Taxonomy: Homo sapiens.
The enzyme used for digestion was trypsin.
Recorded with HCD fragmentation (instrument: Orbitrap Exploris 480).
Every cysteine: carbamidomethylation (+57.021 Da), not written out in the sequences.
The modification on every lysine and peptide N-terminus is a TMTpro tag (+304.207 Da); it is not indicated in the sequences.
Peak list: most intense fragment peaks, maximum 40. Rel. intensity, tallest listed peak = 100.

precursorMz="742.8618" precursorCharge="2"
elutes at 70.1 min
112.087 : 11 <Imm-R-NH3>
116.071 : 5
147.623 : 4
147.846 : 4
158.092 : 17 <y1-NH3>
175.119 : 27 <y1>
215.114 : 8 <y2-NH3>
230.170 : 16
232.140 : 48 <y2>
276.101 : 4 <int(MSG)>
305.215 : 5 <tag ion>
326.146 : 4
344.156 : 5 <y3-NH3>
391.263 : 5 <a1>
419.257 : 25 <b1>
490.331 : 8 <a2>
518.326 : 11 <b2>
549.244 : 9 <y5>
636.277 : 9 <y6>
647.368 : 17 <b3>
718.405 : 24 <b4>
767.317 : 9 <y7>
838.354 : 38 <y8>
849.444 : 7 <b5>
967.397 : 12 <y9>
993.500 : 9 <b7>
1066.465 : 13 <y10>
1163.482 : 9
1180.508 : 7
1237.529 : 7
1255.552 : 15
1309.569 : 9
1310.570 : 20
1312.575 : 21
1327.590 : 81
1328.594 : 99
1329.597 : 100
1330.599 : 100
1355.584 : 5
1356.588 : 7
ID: NVEAMSGMEGR
Assignment confidence: 0.99
Other possibilities: none found
Modifications: only the fixed ones
Monoisotopic mass: 1483.7084 Da
Matched intensity: 38%
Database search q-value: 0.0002
Taxon: Homo sapiens
Order not shown by the fragments: M8-E9